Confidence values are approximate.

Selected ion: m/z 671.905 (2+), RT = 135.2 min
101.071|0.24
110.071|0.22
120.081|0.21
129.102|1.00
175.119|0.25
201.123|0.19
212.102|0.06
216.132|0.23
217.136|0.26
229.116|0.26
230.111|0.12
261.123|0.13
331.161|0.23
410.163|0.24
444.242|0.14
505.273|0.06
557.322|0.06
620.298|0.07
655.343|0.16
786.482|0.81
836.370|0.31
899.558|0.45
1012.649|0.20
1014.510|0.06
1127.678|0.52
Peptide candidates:
1. SKDLLITANLVR, toss-up, 45%
2. SKDLLITANIVR, toss-up, 45%
I/L variants: identical fragment masses.
Neutral mass: 1341.795 Da
Explained peaks, taking the likeliest candidate: [(175.119, "y1"), (201.123, "internal DL-CO"), (216.132, "b2"), (229.116, "internal DL"), (331.161, "b3"), (444.242, "b4"), (557.322, "b5"), (786.482, "y7"), (899.558, "y8"), (1012.649, "y9"), (1127.678, "y10")]

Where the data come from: organism=Pseudomonas putida KT2440. Sample details: strain: PaW85 (KT2440 isogenic); material: whole cells; genotype: truA deletion; medium: M9 glucose + casamino acids; time: mid-log phase. The proteins had been digested by trypsin. The spectra were recorded on LTQ Orbitrap XL.